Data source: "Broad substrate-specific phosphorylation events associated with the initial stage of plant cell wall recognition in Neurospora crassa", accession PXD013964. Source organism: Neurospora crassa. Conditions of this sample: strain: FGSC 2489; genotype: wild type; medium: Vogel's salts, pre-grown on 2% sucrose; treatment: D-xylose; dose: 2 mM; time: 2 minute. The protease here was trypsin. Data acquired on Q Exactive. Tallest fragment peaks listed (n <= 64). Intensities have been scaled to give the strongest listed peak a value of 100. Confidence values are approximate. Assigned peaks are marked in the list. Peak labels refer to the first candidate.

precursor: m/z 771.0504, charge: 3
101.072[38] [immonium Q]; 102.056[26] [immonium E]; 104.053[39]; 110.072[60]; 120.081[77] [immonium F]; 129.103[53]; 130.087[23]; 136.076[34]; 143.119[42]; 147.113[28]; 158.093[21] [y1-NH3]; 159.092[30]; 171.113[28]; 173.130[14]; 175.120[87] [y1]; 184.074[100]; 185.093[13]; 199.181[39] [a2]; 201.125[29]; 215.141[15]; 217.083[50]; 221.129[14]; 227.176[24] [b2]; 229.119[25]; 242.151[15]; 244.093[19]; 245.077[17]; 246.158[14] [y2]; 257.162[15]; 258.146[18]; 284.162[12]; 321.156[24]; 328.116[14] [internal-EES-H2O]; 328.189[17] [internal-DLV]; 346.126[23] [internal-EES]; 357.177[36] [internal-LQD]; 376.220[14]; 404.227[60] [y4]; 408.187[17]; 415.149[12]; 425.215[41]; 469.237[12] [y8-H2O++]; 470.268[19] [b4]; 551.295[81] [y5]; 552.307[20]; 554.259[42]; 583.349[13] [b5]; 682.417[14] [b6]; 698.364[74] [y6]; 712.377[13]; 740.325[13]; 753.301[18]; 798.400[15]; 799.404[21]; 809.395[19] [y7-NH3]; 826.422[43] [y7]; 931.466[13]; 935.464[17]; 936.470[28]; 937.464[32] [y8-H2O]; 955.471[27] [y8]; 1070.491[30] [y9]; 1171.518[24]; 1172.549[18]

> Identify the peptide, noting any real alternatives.
- ILQDLVEESLTDEQFFGTAR, 99%

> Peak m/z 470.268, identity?
The peak at m/z 470.268 comes from b4, that is, the first 4 residues (ILQD), charge 1+.